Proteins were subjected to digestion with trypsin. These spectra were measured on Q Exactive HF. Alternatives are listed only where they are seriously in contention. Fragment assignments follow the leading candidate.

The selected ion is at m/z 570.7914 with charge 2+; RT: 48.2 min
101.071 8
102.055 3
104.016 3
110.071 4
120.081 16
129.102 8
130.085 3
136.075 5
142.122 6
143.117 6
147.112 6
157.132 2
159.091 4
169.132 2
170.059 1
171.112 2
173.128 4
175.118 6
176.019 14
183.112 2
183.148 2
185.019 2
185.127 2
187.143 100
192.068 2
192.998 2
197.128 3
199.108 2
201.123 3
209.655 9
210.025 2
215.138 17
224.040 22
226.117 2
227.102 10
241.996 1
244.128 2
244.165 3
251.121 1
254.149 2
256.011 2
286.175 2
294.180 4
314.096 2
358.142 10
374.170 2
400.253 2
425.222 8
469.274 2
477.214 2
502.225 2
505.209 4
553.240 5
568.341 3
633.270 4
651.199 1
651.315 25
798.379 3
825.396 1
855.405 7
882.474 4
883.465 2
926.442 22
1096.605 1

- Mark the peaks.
  y1 +K (147.112); y2 +F (294.180); y3 +M (425.222); y5 +PE (651.315); y6 +F (798.379); y7 +G (855.405); y8 +A (926.442); b2 +TI (215.138); b3 +A (286.175); y1-H2O (129.102); y1-NH3 (130.085); b2-H2O (197.128); a2 (187.143); internal IA-CO (157.132); internal IA (185.127); internal PE-CO (199.108); internal PE (227.102); internal PEM (358.142); internal FPE (374.170); internal FPEM (505.209); imm. E (102.055); imm. F (120.081)

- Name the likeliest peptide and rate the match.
  TIAGFPEMFK
Posterior probability: 99%
Other contenders: none